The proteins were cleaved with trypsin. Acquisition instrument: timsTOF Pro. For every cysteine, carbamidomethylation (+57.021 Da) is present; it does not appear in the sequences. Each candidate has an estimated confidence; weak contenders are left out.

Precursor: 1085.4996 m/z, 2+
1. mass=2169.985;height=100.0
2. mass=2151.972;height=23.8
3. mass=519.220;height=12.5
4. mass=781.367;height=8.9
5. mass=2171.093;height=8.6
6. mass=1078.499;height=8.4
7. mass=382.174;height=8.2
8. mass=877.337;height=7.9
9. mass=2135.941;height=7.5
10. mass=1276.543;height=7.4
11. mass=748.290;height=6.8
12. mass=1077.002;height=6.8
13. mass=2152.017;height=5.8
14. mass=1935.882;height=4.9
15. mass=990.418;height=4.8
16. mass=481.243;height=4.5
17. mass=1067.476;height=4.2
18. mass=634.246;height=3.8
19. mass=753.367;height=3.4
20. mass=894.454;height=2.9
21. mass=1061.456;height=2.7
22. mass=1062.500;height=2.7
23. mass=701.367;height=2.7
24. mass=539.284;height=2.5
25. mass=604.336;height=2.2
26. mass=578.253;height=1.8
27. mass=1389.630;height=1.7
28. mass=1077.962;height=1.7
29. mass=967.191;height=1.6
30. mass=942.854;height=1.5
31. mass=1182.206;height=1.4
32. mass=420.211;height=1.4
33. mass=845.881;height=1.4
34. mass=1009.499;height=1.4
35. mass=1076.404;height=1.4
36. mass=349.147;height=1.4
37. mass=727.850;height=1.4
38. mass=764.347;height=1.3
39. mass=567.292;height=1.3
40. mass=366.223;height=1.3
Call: YAFVNWLNTALENDPDCK
How sure: 50%
Alternative assignments: YAFVNWINTALENDPDCK (prob. 50%)
Neutral mass: 2168.985 Da
Peaks accounted for, assuming the first:
382.174: b3
481.243: b4
519.220: y4
578.253: b5-NH3
634.246: y5
748.290: y6
753.367: a6
764.347: b6-NH3
781.367: b6
877.337: y7
894.454: b7
990.418: y8
1061.456: y9
1276.543: y11
1389.630: y12
1935.882: y16
2169.985: prec